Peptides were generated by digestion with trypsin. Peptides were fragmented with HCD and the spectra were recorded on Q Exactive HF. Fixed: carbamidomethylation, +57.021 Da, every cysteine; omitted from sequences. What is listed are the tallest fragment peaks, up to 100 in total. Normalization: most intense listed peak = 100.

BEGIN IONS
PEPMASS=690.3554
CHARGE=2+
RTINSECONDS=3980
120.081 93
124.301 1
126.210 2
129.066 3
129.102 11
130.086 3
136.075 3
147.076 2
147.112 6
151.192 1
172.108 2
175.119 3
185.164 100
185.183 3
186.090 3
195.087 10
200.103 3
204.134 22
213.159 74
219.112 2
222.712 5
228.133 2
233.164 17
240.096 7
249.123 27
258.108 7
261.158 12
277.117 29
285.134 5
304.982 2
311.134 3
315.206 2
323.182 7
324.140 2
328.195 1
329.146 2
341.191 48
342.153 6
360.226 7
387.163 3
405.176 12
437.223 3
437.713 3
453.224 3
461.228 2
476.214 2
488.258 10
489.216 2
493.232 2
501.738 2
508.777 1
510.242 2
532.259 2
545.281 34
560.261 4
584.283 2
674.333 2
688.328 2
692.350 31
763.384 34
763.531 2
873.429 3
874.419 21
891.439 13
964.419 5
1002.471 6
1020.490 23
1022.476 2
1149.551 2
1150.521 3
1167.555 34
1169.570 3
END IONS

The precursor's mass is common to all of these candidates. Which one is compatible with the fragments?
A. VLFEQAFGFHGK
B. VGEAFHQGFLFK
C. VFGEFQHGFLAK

A, which is VLFEQAFGFHGK. Matched ions (b and y): 13 for A, 1 for B and 1 for C.

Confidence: almost certain, 99%
Labelled peaks: 120.081 = imm(F) | 129.102 = y1-H2O | 130.086 = y1-NH3 | 147.112 = y1 | 172.108 = internal QA-CO | 185.164 = a2 | 195.087 = internal HG | 200.103 = internal QA | 204.134 = y2 | 213.159 = b2 | 219.112 = internal AF | 233.164 = internal LF-CO | 240.096 = internal EQ-H2O | 249.123 = internal FE-CO | 258.108 = internal EQ | 261.158 = internal LF | 277.117 = internal FE | 285.134 = internal FH | 311.134 = internal EQA-H2O | 323.182 = y3-H2O | 329.146 = internal EQA | 341.191 = y3 | 342.153 = internal GFH | 360.226 = b3 | 387.163 = internal FEQ-H2O | 405.176 = internal FEQ | 437.713 = y8-NH3 2+ | 476.214 = internal FEQA | 488.258 = y4 | 501.738 = y9-H2O 2+ | 545.281 = y5 | 584.283 = y10 2+ | 692.350 = y6 | 763.384 = y7 | 874.419 = y8-NH3 | 891.439 = y8 | 1002.471 = y9-H2O | 1020.490 = y9 | 1149.551 = y10-H2O | 1150.521 = y10-NH3 | 1167.555 = y10